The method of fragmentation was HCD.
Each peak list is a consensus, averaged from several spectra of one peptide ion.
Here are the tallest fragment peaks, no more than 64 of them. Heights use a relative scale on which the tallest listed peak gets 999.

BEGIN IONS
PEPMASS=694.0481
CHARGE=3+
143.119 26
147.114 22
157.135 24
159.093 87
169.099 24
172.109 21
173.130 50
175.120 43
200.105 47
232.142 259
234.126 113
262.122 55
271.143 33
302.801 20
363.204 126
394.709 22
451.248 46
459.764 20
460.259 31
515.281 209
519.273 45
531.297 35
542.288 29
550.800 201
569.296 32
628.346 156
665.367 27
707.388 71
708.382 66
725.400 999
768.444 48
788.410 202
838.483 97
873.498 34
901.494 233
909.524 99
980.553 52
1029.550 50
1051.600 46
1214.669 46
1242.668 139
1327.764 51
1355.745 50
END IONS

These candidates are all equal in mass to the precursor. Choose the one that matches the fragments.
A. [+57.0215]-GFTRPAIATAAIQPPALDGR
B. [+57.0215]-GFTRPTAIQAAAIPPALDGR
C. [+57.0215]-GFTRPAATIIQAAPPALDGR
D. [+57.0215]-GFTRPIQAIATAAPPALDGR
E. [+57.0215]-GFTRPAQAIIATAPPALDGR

[+57.0215]-GFTRPTAIQAAAIPPALDGR, option B.

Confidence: 99%
Peaks accounted for:
- 169.099: internal PA
- 172.109: internal QA-CO
- 175.120: y1
- 200.105: internal QA
- 232.142: y2
- 234.126: a2
- 262.122: b2
- 271.143: internal QAA
- 363.204: y7^2
- 394.709: b7^2
- 451.248: b8^2
- 460.259: y4
- 515.281: b9^2
- 519.273: b4
- 531.297: y5
- 542.288: b10-NH3^2
- 550.800: b10^2
- 628.346: y6
- 707.388: y7-H2O
- 708.382: y7-NH3
- 725.400: y7
- 788.410: b7
- 838.483: y8
- 873.498: a8
- 901.494: b8
- 909.524: y9
- 980.553: y10
- 1029.550: b9
- 1051.600: y11
- 1214.669: a12
- 1242.668: b12
- 1327.764: a13
- 1355.745: b13